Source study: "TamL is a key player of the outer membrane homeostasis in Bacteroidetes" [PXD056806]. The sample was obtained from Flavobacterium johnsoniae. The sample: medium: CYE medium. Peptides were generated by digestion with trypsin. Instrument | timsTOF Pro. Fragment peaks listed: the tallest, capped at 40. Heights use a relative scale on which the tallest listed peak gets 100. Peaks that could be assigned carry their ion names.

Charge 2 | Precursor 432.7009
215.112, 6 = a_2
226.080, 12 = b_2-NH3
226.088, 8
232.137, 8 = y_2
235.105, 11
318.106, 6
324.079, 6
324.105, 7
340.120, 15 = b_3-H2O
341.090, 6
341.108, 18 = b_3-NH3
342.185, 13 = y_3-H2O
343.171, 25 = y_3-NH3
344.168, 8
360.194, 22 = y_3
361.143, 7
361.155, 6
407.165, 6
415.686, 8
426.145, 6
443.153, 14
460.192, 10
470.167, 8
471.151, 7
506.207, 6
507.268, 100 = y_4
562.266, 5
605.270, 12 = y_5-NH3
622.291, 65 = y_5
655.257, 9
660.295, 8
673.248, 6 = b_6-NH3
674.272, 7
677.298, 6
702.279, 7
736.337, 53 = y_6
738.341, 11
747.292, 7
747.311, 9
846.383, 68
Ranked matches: {"QNDFQGR": 0.99}
Chemical formula: C35H53N13O13 | Precursor mass error: -1.5 ppm | Matched intensity: 57% | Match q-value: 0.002 | Stretches of unproven order: G6-R7